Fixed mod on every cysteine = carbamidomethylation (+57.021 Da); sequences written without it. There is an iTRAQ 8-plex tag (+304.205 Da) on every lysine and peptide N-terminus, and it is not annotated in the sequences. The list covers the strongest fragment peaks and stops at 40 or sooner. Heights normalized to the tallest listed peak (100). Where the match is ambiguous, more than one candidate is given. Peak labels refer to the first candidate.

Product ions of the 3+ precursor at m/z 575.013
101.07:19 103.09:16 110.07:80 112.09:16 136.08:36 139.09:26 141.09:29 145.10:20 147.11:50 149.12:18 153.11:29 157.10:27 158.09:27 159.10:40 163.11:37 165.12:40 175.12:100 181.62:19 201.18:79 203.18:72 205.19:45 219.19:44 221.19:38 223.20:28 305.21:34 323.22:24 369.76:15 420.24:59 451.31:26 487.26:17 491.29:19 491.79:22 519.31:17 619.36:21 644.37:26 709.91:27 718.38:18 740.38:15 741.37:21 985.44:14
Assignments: 175.12 -> y1; 644.37 -> y6; 420.24 -> b1; 519.31 -> b2; 158.09 -> y1-NH3; 101.07 -> immonium Q; 112.09 -> immonium R-NH3
Candidate: DVQKGELVAR 90%
Molecular formula: C61[13C]14H131N21[15N]2O22
Explained intensity: 20%
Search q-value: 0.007
Source protein: NADP-retinol dehydrogenase (RDH11, A0A452FCU3)
Residues: 72-81
Organism: Capra hircus
Order taken from the database: Q3-K4, G5-A9

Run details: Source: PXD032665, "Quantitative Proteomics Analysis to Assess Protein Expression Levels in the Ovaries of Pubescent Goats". The sample comes from Capra hircus. Proteins were proteolysed with trypsin. Note that the instrument was Q Exactive HF.